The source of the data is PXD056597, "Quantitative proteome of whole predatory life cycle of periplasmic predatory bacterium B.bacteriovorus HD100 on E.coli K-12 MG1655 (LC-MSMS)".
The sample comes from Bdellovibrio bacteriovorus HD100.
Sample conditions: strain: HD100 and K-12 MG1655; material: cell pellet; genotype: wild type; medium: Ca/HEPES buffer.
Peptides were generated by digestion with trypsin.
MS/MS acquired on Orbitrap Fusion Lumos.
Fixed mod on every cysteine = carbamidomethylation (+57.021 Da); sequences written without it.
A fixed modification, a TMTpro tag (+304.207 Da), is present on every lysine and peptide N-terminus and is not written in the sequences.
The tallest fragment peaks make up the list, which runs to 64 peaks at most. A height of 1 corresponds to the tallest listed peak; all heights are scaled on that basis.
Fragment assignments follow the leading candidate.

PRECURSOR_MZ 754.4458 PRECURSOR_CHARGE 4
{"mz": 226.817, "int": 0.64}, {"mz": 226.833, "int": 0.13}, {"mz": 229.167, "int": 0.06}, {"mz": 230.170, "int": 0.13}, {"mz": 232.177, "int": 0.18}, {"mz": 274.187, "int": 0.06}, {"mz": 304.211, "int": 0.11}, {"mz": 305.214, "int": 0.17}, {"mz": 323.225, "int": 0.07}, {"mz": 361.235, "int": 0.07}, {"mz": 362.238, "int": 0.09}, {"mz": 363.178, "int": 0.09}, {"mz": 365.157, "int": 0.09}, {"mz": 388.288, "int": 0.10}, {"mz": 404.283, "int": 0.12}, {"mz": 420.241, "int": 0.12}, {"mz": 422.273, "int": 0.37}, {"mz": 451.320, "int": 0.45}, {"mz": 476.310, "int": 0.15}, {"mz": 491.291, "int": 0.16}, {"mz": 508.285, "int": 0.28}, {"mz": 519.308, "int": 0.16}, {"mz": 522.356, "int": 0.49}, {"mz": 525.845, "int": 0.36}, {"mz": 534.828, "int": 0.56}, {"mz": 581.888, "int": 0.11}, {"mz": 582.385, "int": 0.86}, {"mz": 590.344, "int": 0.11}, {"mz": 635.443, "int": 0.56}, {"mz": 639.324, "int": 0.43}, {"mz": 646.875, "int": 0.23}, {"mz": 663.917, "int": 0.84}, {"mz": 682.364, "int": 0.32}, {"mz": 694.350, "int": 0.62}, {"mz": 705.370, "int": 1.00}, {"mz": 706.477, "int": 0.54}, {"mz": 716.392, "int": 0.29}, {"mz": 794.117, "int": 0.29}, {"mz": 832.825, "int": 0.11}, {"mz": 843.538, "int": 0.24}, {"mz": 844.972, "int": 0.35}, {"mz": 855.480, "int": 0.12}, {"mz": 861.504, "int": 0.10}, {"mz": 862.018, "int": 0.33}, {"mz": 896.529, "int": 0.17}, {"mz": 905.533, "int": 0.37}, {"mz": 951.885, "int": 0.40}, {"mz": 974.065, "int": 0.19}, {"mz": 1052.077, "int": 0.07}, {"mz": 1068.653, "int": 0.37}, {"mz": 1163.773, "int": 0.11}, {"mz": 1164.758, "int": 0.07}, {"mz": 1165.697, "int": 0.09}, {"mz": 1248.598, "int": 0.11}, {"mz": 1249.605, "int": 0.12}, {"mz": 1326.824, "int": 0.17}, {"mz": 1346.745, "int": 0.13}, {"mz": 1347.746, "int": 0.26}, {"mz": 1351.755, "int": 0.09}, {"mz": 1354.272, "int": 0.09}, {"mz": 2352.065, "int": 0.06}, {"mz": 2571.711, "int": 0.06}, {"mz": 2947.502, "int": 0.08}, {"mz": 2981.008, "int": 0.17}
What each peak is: 305.21 = tag ion, 363.18 = int(HPQ), 404.28 = b1, 422.27 = y5^2+, 451.32 = y1, 476.31 = b3^2+, 519.31 = b2, 522.36 = y2, 525.85 = b4^2+, 534.83 = y7^2+, 582.39 = b5^2+, 635.44 = y3, 646.88 = y9^2+, 663.92 = b6^2+, 706.48 = y4, 794.12 = b16^3+, 832.83 = y17^3+, 843.54 = y5, 844.97 = y13^2+, 855.48 = b18^3+, 862.02 = b10^2+, 896.53 = b11-H2O^2+, 905.53 = b11^2+, 974.07 = b12^2+, 1068.65 = y7, 1163.77 = b5, 1326.82 = b6
Peptide matches: {"VDKVIYPGLESHPQHALAK": "99%"}
Modified residues: only the fixed ones | Formula: C120[13C]21H227N29[15N]6O36 | Calculated monoisotopic mass: 3013.7535 Da | Share of listed intensity explained: 55% | Cleavages seen: 14 of 18 | Source protein: Cystathionine gamma-lyase (metB, Q6MGX4) | Residues: 276-294 | Protein's organism: Bdellovibrio bacteriovorus | Order taken from the database: P7-E10, P13-Q14